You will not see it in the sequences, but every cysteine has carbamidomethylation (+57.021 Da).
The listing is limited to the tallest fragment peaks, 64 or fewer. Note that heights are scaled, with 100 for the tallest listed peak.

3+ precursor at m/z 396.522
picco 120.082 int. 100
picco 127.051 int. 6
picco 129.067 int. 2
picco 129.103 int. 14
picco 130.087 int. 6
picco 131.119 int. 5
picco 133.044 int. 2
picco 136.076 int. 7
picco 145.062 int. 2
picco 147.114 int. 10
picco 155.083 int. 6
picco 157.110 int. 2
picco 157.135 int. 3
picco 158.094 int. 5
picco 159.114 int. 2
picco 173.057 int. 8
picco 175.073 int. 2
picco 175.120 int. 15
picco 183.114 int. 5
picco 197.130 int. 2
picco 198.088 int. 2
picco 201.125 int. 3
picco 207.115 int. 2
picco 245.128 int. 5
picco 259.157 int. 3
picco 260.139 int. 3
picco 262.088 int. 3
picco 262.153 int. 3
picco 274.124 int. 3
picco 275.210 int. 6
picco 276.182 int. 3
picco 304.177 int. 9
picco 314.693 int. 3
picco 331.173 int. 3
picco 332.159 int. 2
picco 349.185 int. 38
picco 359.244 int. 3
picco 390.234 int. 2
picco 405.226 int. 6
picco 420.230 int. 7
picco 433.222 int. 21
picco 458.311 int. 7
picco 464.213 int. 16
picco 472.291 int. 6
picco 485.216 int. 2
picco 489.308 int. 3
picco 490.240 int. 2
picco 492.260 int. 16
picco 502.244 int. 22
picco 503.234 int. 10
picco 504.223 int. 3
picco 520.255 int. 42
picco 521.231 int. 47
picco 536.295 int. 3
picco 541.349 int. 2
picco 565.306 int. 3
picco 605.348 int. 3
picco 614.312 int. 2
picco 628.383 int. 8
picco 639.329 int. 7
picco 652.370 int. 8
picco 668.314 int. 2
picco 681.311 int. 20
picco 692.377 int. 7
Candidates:
- RFESFGDSSR, probability 0.99
Mods: none
Elemental formula: C50H74N16O18
Share of listed intensity explained: 64%
Bonds covered: 8 of 9
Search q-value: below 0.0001
Residues the ladder does not order: R1-F2
What each peak is:
120.082 → imm(F)
145.062 → GD-CO internal
157.110 → y1-H2O
158.094 → y1-NH3
173.057 → GD internal
175.073 → SS internal
175.120 → y1
245.128 → y2-NH3
262.153 → y2
276.182 → a2
304.177 → b2
331.173 → y3-H2O
332.159 → y3-NH3
349.185 → y3
405.226 → a3
433.222 → b3
464.213 → y4
492.260 → a4
502.244 → b4-H2O
520.255 → b4
521.231 → y5

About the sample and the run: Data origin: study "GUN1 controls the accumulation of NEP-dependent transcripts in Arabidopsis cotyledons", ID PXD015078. The material is from Arabidopsis thaliana. Protease for the digest: trypsin. These spectra were measured on Q Exactive.